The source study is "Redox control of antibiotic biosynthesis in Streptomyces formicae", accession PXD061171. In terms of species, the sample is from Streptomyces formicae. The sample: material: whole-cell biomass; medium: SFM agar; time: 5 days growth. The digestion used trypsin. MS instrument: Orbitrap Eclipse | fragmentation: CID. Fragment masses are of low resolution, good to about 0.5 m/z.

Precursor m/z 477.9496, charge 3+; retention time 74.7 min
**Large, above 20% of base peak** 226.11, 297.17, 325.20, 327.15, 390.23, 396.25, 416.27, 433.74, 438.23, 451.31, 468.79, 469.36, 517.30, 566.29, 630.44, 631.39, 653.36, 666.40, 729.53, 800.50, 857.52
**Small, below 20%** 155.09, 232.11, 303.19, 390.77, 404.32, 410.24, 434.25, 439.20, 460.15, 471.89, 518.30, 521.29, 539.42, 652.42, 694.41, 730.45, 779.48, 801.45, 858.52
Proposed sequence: (tmtpro)-VFDISDK(tmtpro) (99%)
Modified residues: a TMTpro tag on the N-terminus and a TMTpro tag on K7
Molecular formula: C53[13C]14H108N10[15N]4O19
Calculated monoisotopic mass: 1430.8266 Da
Precursor error: +0.2 ppm
Backbone bonds with an ion: 5 of 6
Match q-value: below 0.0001
From protein: Putative secreted protein (KY5_0950c, A0A291Q380)
Measured neutral mass: 1430.827 Da
Order taken from the database: F2-D3
Fragment ions: b5++ at 433.74, y1 at 451.31, b4++ at 390.23, y1++ at 226.11, y3++ at 327.15, y2 at 566.29, b3 at 666.40, y3 at 653.36, b4 at 779.48, b1 at 404.32, precursor-H2O+++ at 471.89